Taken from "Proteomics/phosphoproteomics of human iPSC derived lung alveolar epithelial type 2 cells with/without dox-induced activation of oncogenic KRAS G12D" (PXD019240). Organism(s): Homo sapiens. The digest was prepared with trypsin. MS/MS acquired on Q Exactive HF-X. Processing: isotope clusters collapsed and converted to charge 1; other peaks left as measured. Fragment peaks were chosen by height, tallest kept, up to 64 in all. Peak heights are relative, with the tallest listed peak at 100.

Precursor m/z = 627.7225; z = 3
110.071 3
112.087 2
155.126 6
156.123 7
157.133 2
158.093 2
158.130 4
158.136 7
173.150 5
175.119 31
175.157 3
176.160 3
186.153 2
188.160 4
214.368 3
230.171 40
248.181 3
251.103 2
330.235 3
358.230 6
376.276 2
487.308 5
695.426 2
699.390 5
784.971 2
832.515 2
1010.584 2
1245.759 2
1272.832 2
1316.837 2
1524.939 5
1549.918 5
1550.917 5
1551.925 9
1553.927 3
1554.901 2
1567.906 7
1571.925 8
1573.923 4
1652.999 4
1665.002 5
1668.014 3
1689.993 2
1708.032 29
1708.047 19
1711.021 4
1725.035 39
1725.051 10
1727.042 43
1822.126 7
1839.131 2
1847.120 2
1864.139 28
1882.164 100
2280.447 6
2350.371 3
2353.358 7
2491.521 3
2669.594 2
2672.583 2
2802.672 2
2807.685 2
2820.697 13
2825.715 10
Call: (+229.16)-QGK(+229.16)VTVK(+229.16)YDR
Match probability: 90%
Molecular formula: C76[13C]12H148N19[15N]3O22 | Calculated mass: 1880.1452 Da | Share of listed intensity explained: 16% | Bonds covered: 3 of 9 | Measured neutral mass: 1880.146 Da | Order not fixed by the main ion series: G2-V4, T5-D9
Marked peaks:
- 112.087: immonium R-17
- 158.093: y1-17
- 175.119: y1
- 230.171: tag ion
- 330.235: a1
- 358.230: b1
- 1010.584: y6
- 1689.993: b9-17